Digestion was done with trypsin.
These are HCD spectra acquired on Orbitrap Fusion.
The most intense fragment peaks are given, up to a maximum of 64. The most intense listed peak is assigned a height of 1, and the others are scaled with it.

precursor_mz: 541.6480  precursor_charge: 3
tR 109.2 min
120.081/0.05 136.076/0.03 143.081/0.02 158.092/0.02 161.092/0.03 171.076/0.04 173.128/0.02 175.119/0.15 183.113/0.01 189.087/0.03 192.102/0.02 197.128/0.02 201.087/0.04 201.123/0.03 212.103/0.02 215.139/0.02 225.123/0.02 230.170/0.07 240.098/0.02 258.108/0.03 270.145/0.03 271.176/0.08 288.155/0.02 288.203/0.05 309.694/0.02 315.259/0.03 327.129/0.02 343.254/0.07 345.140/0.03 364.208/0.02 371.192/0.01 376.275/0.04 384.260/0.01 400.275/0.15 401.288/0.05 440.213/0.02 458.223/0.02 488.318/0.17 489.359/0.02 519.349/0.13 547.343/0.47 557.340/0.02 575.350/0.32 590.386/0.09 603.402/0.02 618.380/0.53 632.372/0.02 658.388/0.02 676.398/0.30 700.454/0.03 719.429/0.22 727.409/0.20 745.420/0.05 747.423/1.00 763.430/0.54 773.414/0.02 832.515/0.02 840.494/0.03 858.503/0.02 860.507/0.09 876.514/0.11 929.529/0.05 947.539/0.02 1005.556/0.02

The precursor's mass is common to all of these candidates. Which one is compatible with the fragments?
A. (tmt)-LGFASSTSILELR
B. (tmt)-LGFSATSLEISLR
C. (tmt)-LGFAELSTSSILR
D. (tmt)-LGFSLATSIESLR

C: (tmt)-LGFAELSTSSILR. Count of matched b and y ions: 7 for A, 6 for B, 16 for C and 5 for D.

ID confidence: 99%
Explained peaks: {"120.081": "immonium F", "158.092": "y1-NH3", "161.092": "internal-ST-CO", "171.076": "internal-ST-H2O", "173.128": "internal-LS-CO", "175.119": "y1", "183.113": "internal-LS-H2O", "189.087": "internal-ST", "201.087": "internal-AE", "201.123": "internal-LS", "230.170": "whole tag", "270.145": "internal-SSI-H2O", "271.176": "y2-NH3", "288.155": "internal-SSI", "288.203": "y2", "315.259": "a1", "343.254": "b1", "384.260": "y3-NH3", "400.275": "b2", "401.288": "y3", "488.318": "y4", "519.349": "a3", "547.343": "b3", "557.340": "y5-H2O", "575.350": "y5", "590.386": "a4", "618.380": "b4", "658.388": "y6-H2O", "676.398": "y6", "719.429": "a5", "745.420": "y7-H2O", "747.423": "b5", "763.430": "y7", "832.515": "a6", "858.503": "y8-H2O", "860.507": "b6", "876.514": "y8", "929.529": "b7-H2O", "947.539": "b7", "1005.556": "y9"}